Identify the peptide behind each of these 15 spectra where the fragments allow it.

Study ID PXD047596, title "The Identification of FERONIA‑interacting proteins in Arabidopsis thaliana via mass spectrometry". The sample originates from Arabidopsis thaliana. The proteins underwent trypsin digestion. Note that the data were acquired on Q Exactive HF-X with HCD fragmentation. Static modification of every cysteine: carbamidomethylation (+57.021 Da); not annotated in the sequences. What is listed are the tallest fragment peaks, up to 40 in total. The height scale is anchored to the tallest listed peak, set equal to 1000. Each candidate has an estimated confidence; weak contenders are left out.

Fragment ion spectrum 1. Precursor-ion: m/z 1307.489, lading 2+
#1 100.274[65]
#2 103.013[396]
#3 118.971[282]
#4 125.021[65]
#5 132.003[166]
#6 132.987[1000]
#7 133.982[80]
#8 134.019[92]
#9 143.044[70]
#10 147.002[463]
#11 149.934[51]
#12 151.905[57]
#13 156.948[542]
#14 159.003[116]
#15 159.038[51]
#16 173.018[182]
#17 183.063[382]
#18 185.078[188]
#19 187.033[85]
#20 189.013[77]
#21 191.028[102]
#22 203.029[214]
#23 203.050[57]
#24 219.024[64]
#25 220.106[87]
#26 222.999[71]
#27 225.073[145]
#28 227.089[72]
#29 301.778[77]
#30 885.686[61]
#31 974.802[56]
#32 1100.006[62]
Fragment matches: no ion series assigned
Peptide call: unidentified
Precursor neutral mass: 2612.963 Da

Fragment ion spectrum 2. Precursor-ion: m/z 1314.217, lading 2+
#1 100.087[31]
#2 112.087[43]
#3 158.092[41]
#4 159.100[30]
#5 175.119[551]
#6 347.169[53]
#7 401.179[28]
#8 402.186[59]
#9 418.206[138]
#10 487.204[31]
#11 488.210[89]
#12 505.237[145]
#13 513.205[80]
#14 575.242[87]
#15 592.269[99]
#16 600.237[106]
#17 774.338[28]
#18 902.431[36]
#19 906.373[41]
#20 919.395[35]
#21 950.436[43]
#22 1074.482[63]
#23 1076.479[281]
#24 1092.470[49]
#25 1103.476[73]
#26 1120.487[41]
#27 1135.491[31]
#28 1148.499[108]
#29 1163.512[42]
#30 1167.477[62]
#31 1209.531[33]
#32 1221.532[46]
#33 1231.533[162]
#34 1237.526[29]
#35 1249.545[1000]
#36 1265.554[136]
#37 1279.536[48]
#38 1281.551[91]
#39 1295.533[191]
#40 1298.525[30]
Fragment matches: no ion series assigned
Peptide call: unknown
Precursor neutral mass: 2626.419 Da

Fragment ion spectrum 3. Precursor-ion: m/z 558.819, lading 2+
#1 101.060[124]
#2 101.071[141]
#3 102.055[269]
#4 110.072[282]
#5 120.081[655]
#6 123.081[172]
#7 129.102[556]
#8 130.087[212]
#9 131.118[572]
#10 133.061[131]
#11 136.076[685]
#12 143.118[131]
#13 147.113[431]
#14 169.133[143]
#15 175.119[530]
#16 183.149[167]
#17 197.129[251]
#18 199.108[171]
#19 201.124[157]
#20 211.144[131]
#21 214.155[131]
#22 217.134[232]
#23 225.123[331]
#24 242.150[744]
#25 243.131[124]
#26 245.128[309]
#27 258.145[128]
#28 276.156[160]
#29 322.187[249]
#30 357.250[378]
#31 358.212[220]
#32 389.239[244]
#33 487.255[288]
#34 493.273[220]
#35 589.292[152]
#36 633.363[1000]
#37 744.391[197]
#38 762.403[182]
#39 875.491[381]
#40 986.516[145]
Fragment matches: y1 +K = 147.11 | y2 +E = 276.16 | y3 +L = 389.24 | y5 +PF = 633.36 | y6 +E = 762.40 | y7 +I = 875.49 | b2 +IQ = 242.15 | y1-18 = 129.10 | y1-17 = 130.09 | y2-18 = 258.15 | y6-18 = 744.39 | y8-17 = 986.52 | y8-18^2 = 493.27 | b2-17 = 225.12 | a2 = 214.16 | internal-PF-28 = 217.13 | internal-PF = 245.13 | internal-PFL = 358.21 | internal-IEPF = 487.26 | imm Q = 101.07 | imm E = 102.06 | imm F = 120.08
Peptide call: IQIEPFLEK
Reliability: 95%
Formula: C53H85N11O15; Precursor neutral mass: 1115.623 Da

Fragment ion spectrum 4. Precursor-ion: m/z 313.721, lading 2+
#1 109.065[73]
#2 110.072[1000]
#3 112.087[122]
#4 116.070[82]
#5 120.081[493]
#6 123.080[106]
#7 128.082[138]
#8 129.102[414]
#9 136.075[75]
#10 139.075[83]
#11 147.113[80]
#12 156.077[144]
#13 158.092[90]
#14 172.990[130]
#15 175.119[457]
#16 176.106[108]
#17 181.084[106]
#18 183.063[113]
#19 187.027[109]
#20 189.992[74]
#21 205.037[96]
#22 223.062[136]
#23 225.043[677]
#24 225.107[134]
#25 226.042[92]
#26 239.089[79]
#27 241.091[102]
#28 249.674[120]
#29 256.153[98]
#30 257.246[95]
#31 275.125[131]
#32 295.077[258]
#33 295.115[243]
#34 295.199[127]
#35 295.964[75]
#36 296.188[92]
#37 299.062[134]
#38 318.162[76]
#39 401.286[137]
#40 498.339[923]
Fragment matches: no ion series assigned
Peptide call: unidentified
Precursor neutral mass: 625.427 Da

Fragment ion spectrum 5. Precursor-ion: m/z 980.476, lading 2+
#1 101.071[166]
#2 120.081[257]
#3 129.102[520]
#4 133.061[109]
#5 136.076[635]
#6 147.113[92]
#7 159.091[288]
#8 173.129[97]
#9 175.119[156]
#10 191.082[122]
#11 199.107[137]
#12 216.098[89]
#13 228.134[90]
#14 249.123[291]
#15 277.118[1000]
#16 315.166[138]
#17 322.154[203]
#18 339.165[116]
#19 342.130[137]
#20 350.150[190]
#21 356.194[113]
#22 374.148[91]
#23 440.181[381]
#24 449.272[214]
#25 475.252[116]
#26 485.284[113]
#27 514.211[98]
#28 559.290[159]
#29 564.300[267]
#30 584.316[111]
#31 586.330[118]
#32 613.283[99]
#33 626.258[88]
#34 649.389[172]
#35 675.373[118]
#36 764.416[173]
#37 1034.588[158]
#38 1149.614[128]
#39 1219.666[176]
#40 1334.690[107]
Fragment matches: no ion series assigned
Peptide call: no reliable match
Precursor neutral mass: 1958.937 Da

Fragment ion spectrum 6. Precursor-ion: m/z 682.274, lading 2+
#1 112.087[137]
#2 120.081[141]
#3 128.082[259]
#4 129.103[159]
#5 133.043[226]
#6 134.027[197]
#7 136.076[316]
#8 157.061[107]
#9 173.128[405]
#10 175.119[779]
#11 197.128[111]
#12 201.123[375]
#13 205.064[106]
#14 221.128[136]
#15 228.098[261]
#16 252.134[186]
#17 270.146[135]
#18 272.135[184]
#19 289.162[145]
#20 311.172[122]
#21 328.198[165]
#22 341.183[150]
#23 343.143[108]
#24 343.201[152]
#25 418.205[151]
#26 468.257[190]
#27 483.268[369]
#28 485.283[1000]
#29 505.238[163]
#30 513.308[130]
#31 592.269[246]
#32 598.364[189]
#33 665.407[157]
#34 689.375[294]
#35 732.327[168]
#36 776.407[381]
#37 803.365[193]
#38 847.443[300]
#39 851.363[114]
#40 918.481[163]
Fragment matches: no ion series assigned
Peptide call: no confident match
Precursor neutral mass: 1362.533 Da

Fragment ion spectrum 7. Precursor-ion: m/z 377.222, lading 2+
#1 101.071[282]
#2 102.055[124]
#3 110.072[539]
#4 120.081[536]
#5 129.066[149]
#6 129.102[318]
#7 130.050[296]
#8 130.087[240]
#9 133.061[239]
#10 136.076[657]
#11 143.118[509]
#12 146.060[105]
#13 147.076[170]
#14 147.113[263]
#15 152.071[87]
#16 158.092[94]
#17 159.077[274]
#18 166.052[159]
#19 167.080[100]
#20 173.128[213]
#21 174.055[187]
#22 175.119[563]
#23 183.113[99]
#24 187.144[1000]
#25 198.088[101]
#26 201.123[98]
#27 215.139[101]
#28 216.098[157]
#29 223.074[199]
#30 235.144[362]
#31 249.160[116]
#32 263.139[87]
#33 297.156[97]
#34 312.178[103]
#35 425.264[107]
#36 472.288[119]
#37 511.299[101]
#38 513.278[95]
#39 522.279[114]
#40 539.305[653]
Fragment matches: no ion series assigned
Peptide call: no confident match
Precursor neutral mass: 752.429 Da

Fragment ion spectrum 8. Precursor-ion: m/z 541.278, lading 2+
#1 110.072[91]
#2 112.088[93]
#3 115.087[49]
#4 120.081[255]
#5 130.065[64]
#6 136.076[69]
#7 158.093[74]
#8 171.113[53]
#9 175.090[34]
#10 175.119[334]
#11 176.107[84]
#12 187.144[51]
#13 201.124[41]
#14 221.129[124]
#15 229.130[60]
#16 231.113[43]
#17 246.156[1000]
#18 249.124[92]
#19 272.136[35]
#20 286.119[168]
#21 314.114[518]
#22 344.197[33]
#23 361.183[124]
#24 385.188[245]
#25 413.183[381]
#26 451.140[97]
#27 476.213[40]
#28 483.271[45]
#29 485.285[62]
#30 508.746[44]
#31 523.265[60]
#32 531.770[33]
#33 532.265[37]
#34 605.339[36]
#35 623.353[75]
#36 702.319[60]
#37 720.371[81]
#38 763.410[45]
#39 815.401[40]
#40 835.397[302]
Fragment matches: no ion series assigned
Peptide call: no confident match
Precursor neutral mass: 1080.541 Da

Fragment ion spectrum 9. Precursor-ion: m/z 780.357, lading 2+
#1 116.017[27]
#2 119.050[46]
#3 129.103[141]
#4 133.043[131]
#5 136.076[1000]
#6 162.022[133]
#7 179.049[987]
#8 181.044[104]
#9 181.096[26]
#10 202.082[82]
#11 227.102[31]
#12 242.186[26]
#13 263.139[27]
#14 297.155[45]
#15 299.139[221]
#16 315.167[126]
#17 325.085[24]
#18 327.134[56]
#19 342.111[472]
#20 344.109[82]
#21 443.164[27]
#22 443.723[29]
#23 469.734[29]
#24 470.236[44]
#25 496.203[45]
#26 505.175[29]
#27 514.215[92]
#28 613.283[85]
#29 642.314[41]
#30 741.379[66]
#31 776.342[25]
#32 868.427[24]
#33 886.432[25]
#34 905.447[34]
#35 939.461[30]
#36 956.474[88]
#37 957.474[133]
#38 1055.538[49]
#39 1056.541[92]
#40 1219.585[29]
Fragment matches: no ion series assigned
Peptide call: unassigned
Precursor neutral mass: 1558.699 Da

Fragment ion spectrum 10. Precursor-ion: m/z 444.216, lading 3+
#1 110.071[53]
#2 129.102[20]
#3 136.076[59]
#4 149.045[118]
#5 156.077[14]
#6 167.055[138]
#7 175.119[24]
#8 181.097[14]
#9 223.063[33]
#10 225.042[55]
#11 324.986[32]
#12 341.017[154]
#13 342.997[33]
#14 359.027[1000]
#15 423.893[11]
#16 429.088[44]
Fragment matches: y1 +R = 175.12 | imm H = 110.07 | imm Y = 136.08
Peptide call: YQTMTGHHVTR
Reliability: 60%
Precursor neutral mass: 1329.626 Da

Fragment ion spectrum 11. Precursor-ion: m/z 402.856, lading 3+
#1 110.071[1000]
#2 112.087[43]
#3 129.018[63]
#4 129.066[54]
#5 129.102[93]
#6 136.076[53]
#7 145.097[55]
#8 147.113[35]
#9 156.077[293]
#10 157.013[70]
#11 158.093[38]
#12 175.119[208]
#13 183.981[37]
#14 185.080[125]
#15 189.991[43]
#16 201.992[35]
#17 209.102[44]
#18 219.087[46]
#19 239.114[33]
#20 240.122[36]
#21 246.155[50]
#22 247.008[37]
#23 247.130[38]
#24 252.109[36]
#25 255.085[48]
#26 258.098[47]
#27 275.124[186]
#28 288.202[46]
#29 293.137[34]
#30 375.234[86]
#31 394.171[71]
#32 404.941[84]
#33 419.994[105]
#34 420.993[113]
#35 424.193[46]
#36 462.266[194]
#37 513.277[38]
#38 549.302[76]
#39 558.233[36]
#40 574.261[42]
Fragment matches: y1 +R = 175.12 | y2 +L = 288.20 | y3 +S = 375.23 | y4 +S = 462.27 | y5 +S = 549.30 | b4 = 424.19 | y1-17 = 158.09 | a2 = 145.10 | internal-AH = 209.10 | internal-HN = 252.11 | imm H = 110.07 | imm R-17 = 112.09
Peptide call: TAHNM[Oxidation]SSSSLR
Reliability: 99%
Formula: C46H79N17O19S; Precursor neutral mass: 1205.546 Da

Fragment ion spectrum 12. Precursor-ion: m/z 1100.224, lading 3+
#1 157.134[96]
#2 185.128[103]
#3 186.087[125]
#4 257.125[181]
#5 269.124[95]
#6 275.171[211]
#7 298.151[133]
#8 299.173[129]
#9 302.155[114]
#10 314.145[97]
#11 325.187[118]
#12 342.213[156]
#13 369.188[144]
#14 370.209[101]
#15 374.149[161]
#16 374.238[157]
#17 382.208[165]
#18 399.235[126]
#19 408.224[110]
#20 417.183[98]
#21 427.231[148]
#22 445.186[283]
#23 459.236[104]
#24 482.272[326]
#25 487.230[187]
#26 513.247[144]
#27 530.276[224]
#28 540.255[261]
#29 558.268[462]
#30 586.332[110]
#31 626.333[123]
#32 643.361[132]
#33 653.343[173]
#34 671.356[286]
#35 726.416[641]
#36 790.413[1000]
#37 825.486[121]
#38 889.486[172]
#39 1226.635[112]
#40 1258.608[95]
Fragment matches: y3 +GAK = 275.17 | y4 +V = 374.24 | y8 = 790.41 | y9 +V = 889.49 | b2 +LA = 185.13 | b4 +GG = 299.17 | b5 +A = 370.21 | b6 +G = 427.23 | b7 +M = 558.27 | b8 +I = 671.36 | y8-64 = 726.42 | y9-64 = 825.49 | b7-18 = 540.26 | b8-18 = 653.34 | a2 = 157.13 | a5 = 342.21 | a6 = 399.24 | a7 = 530.28 | a8 = 643.36 | internal-AN = 186.09 | internal-AGGA = 257.13 | internal-GMI = 302.16 | internal-PATM[Oxidation] = 417.18
Peptide call: LAGGAGMILANTAESGEELTADSHLVPATM[Oxidation]VGAK
Reliability: 90%
Formula: C139H232N38O50S2; Precursor neutral mass: 3297.650 Da

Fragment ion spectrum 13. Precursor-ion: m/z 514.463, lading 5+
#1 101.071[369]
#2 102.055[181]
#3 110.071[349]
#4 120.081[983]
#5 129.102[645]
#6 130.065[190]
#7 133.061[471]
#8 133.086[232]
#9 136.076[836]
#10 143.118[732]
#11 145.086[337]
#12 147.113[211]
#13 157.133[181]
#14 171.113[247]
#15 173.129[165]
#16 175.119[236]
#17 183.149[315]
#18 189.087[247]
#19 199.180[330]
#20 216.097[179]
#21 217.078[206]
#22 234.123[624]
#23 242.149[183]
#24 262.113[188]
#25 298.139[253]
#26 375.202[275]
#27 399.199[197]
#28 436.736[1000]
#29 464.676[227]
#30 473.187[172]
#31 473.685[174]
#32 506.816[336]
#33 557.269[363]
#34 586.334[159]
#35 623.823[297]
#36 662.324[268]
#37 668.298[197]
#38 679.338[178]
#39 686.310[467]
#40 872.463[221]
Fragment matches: y1 +K = 147.11 | y3 +HD = 399.20 | y5 +SA = 557.27 | y6 +E = 686.31 | b3 +NFL = 375.20 | y1-18 = 129.10 | y6-18 = 668.30 | a2 = 234.12 | imm Q = 101.07 | imm E = 102.06 | imm H = 110.07 | imm F = 120.08 | imm Y = 136.08
Peptide call: NFLIQQYAGHKPSVDAIESAHDK
Reliability: 60%
Precursor neutral mass: 2567.279 Da

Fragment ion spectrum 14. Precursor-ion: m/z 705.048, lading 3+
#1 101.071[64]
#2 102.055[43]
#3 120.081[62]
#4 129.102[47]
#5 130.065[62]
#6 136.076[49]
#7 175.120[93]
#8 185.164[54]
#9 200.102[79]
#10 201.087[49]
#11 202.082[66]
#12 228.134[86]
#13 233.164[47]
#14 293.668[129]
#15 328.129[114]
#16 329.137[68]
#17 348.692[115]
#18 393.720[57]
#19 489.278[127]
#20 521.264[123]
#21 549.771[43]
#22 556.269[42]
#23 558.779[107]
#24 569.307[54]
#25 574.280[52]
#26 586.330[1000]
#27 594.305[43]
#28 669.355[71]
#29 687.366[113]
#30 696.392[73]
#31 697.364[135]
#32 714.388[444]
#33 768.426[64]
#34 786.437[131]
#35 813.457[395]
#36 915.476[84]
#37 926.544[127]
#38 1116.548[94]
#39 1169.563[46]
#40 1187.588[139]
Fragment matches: no ion series assigned
Peptide call: unassigned
Precursor neutral mass: 2112.122 Da

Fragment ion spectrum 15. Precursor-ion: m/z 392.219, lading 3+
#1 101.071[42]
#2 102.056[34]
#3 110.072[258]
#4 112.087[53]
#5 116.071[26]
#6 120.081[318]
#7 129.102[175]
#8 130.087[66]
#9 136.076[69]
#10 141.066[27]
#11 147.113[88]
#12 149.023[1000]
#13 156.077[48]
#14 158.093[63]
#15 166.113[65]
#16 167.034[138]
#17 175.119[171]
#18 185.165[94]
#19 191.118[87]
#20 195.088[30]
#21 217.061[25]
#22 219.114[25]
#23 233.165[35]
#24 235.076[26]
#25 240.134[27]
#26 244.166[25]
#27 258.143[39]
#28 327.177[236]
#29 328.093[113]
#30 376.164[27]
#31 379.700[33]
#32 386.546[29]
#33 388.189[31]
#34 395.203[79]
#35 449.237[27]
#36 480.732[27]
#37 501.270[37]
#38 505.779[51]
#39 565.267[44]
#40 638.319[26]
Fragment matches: no ion series assigned
Peptide call: unidentified
Precursor neutral mass: 1173.635 Da